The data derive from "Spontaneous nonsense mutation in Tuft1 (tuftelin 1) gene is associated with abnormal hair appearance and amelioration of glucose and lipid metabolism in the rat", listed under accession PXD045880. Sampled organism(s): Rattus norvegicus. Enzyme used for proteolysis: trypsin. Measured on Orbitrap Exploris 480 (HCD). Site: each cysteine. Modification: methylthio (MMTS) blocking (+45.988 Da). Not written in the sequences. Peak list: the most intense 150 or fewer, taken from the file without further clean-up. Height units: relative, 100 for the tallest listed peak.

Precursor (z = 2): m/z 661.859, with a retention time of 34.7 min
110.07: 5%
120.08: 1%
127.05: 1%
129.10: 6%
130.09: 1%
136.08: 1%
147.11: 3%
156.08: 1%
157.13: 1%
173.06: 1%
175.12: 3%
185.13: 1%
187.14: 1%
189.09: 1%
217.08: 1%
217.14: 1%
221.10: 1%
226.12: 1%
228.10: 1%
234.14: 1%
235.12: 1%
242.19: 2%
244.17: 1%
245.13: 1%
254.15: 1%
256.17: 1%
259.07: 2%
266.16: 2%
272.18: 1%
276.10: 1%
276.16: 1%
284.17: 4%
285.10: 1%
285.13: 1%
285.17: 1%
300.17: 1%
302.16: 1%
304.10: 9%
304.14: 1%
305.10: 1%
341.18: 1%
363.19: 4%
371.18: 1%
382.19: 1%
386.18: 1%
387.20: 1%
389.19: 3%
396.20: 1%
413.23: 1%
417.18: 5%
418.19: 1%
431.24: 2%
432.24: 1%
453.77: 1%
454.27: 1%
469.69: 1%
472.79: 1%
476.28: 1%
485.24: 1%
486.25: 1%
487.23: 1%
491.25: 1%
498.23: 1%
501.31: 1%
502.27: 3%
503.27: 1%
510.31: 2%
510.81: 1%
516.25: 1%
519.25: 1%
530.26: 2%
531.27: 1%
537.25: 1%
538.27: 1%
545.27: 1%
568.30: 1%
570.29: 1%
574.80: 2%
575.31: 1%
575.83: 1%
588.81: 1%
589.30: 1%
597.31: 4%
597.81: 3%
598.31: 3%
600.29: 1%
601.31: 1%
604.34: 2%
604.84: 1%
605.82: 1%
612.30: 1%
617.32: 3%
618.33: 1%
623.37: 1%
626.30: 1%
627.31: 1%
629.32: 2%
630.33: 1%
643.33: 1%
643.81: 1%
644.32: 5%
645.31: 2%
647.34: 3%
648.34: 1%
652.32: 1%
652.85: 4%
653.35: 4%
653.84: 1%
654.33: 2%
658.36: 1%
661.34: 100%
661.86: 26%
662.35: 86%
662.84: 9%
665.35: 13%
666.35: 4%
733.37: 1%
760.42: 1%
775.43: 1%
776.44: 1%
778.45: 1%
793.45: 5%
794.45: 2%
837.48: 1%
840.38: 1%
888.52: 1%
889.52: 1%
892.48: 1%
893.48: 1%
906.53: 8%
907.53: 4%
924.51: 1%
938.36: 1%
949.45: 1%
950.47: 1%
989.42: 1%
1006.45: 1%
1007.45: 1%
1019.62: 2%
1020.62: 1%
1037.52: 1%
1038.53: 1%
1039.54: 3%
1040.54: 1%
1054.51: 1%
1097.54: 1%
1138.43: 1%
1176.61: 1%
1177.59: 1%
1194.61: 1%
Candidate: SGGSQLKSFGQVK - 0.90
Mods: none
Formula: C57H95N17O19
Calculated monoisotopic mass: 1321.6990 Da
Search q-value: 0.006
Measured neutral mass: 1321.703 Da
Peak labels:
120.08 imm(F)
127.05 b2-H2O
129.10 y1-H2O
130.09 y1-NH3
147.11 y1
417.18 b5
418.19 b5 iso1
453.77 y8(2+)
454.27 y8(2+) iso1
530.26 b6
531.27 b6 iso1
588.81 b12(2+)
589.30 b12(2+) iso1
618.33 y12(2+)
647.34 y6-H2O
648.34 y6-NH3
652.85 prec-H2O(2+)
653.35 prec-NH3(2+)
661.86 prec(2+)
665.35 y6
666.35 y6 iso1
775.43 y7-H2O
776.44 y7-H2O iso1
793.45 y7
794.45 y7 iso1
888.52 y8-H2O
889.52 y8-H2O iso1
906.53 y8
907.53 y8 iso1
1176.61 b12